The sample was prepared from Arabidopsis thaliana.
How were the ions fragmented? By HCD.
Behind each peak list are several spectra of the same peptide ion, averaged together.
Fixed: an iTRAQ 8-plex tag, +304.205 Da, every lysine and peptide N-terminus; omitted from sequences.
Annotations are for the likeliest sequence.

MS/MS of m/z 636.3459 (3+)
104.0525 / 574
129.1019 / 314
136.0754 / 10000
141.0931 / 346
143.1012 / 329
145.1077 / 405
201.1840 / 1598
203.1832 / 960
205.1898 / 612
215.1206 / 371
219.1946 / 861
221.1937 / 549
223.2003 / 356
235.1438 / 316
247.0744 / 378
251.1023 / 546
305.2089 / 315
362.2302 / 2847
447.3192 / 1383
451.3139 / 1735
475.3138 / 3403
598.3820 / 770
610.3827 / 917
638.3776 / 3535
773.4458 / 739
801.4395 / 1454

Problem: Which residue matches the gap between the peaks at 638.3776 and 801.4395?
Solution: gap=163.0619; residue=tyrosine (Y); residue mass=163.0633

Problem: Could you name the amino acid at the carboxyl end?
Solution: K (lysine).

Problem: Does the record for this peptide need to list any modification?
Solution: No, nothing to report.

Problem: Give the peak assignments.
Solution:
m/z 451.3139: y1
m/z 598.3820: y2
m/z 362.2302: b1
m/z 475.3138: b2
m/z 638.3776: b3
m/z 801.4395: b4
m/z 447.3192: a2
m/z 610.3827: a3
m/z 773.4458: a4
m/z 247.0744: internal-MD
m/z 104.0525: immonium M
m/z 136.0754: immonium Y
m/z 305.2089: intact tag

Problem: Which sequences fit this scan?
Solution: GIYYVMDYFK (confidence 99%)

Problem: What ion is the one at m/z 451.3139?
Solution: The peak at m/z 451.3139 is assigned to y1, which represents the last residue (K), charge 1+.

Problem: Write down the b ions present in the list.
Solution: b1, b2, b3 and b4.